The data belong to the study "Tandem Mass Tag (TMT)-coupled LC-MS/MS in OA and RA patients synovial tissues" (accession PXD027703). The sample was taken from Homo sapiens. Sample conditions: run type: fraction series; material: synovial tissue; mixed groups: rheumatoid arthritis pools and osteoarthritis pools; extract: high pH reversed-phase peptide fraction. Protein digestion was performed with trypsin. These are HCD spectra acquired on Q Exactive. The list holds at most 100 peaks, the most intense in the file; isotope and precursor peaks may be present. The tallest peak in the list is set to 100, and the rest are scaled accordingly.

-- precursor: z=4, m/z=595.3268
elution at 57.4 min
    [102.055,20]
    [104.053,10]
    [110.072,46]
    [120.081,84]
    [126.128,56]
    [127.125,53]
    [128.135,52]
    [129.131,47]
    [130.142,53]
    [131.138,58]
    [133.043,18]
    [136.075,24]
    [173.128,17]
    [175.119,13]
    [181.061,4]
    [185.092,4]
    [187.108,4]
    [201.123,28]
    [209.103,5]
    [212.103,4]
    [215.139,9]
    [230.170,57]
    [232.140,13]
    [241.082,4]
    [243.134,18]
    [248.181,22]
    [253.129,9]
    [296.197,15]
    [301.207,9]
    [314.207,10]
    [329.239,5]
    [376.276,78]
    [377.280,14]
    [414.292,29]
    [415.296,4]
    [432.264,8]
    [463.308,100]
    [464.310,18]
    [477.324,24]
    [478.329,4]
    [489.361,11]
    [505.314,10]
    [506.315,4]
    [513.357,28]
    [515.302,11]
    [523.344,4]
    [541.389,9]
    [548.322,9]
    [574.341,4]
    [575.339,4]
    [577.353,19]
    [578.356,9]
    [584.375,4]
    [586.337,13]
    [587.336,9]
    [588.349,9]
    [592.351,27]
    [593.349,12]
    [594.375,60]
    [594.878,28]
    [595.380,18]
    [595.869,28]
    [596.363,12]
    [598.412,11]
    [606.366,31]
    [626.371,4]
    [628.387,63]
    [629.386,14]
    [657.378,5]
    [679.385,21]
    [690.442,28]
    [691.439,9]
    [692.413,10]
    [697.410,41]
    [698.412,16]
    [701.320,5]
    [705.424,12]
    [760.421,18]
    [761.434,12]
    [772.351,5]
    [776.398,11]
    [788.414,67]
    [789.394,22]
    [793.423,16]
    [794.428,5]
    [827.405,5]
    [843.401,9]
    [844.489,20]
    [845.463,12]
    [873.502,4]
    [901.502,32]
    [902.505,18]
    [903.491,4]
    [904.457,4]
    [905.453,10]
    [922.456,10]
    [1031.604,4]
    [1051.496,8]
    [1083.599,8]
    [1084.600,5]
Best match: [TMT6plex]-AIVDC[Carbamidomethyl]IISIIEENSESK[TMT6plex]
Match confidence: very strong
Mods: a TMT 6/10/11-plex tag on the N-terminus, carbamidomethylation on C5 and a TMT 6/10/11-plex tag on K17 | Formula: C97[13C]8H178N22[15N]2O35S | Precursor mass error: -1.5 ppm | Share of listed intensity explained: 53% | Cleavages seen: 11 of 16 | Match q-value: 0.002 | Protein: Coatomer subunit gamma-1 (COPG1, Q9Y678) | Residues: 416-432 | Taxon: Homo sapiens | Order not shown by the fragments: I7-E12
Ion assignments:
- 102.06: E immonium
- 126.13: tag reporter
- 127.13: tag reporter
- 128.14: tag reporter
- 129.13: tag reporter
- 130.14: tag reporter
- 131.14: tag reporter
- 133.04: C(cam) immonium
- 230.17: cleaved tag
- 296.20: int IIS-H2O
- 301.21: b1
- 314.21: int IIS
- 376.28: y1
- 377.28: y1 isotope
- 414.29: b2
- 415.30: b2 isotope
- 463.31: y2
- 464.31: y2 isotope
- 513.36: b3
- 574.34: y3-H2O
- 592.35: y3
- 593.35: y3 isotope
- 628.39: b4
- 629.39: b4 isotope
- 679.39: y4
- 760.42: a5
- 776.40: y5-NH3
- 788.41: b5
- 793.42: y5
- 794.43: y5 isotope
- 873.50: a6
- 901.50: b6
- 902.51: b6 isotope
- 904.46: y6-H2O
- 1083.60: b8-H2O
- 1084.60: b8-H2O isotope